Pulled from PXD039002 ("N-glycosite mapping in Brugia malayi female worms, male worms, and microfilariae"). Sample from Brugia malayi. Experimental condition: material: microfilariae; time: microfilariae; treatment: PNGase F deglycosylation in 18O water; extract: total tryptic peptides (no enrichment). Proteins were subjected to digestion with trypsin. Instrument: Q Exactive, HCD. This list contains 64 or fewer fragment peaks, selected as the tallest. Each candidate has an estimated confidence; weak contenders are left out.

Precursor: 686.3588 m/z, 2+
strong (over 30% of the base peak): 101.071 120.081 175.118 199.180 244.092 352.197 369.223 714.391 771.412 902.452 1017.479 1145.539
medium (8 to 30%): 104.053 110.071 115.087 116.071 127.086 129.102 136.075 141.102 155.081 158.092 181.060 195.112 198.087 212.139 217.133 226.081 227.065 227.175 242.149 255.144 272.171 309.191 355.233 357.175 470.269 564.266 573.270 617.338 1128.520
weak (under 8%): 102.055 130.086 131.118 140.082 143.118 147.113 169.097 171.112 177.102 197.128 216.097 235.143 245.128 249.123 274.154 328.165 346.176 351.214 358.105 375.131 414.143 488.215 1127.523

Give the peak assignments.
175.118 [y1], 272.171 [y2], 369.223 [y3], 617.338 [y5], 714.391 [y6], 771.412 [y7], 1017.479 [y9], 1145.539 [y10], 573.270 [y10^2+], 227.175 [b2], 355.233 [b3], 158.092 [y1-17], 255.144 [y2-17], 351.214 [y3-18], 352.197 [y3-17], 1127.523 [y10-18], 1128.520 [y10-17], 564.266 [y10-18^2+], 199.180 [a2], 127.086 [internal-GP-28], 155.081 [internal-GP], 195.112 [internal-PP], 216.097 [internal-QD-28], 217.133 [internal-PF-28], 242.149 [internal-IQ], 244.092 [internal-QD], 245.128 [internal-PF], 249.123 [internal-FT], 328.165 [internal-PFT-18], 346.176 [internal-PFT], 357.175 [internal-IQD], 375.131 [internal-QDM], 488.215 [internal-IQDM], 101.071 [imm. Q], 104.053 [imm. M], 120.081 [imm. F]

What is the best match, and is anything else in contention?
IIQDMGPFTPPR
ID confidence: confident, 99%